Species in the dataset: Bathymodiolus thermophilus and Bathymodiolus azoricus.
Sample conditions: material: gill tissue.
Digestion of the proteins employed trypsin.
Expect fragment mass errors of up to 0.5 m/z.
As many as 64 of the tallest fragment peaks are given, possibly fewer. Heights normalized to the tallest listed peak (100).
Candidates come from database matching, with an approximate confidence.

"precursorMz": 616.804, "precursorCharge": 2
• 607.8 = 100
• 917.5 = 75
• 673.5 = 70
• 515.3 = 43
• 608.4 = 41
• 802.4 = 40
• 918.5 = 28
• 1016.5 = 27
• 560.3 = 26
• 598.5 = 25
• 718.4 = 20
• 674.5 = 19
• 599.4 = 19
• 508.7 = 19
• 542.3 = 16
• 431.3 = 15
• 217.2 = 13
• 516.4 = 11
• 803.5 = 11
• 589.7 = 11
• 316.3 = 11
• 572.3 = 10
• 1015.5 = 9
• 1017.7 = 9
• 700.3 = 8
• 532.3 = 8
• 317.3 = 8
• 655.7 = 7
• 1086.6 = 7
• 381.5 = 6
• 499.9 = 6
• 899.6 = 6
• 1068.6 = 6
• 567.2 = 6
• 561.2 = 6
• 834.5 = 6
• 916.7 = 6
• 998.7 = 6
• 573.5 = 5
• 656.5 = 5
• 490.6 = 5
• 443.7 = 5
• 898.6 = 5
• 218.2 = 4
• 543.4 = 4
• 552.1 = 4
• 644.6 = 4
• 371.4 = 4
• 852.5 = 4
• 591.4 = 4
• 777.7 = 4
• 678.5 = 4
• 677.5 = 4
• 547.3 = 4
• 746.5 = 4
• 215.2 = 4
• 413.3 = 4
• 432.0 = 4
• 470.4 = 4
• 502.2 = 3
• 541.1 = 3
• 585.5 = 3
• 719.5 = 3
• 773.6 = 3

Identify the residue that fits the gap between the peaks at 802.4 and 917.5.
Gap 115.1: aspartate (D), residue mass 115.0.

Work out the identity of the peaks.
607.8: prec-H2O++
917.5: y9+
673.5: y7+
515.3: y5+
802.4: y8+
918.5: y9+ iso1
1016.5: y10+
560.3: b5+
598.5: y6-H2O+
718.4: b7+
674.5: y7+ iso1
508.7: y10++
542.3: b5-H2O+
431.3: b4+
217.2: b2+
516.4: y5+ iso1
803.5: y8+ iso1
316.3: b3+
1015.5: b10+
1017.7: y10+ iso1
700.3: b7-H2O+
532.3: a5+
1086.6: b11+
899.6: y9-H2O+
1068.6: b11-H2O+
561.2: b5+ iso1
916.7: b9+
998.7: y10-H2O+
898.6: b9-H2O+
543.4: b5-H2O+ iso1
413.3: b4-H2O+
719.5: b7+ iso1

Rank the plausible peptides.
* TDVDEGTPTVAK, 99%

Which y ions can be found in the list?
y5, y7, y8, y9 and y10.

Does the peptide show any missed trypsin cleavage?
None.

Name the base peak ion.
Identity of m/z 607.8: prec-H2O++ - the whole peptide after loss of water.

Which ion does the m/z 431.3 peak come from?
m/z 431.3 is b4+: the first 4 residues (TDVD), charge 1+.